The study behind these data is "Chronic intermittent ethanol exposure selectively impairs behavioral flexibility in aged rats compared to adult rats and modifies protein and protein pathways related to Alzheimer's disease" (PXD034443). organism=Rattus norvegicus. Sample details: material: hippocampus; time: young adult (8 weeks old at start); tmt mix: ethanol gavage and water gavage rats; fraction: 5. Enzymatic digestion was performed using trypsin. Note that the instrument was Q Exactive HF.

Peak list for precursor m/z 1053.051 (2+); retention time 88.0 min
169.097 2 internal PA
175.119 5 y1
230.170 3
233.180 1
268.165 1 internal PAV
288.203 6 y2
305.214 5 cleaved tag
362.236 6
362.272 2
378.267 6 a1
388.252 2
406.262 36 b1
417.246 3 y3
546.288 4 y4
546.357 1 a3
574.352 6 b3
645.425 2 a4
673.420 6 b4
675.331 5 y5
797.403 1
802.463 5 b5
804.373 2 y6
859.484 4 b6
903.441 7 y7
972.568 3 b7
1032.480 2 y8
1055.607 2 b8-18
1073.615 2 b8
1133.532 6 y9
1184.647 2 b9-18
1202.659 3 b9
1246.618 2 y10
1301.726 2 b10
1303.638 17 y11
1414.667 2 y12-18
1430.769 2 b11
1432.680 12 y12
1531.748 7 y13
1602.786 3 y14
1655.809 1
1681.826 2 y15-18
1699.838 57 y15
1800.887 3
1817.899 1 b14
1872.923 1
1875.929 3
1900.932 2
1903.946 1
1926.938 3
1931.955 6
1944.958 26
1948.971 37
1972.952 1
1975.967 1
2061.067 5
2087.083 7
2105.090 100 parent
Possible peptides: {"[+304.2071]-TPAVEGLTEVEEEELR": 0.99}
Modifications: a TMTpro tag on the N-terminus
Theoretical neutral mass: 2104.0860 Da
Intensity explained: 75%
Cleavages seen: 15 of 15
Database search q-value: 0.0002
Source protein: Tumor protein D54 (Tpd52l2, Q6PCT3)
Location: 35-50
Precursor neutral mass: 2104.087 Da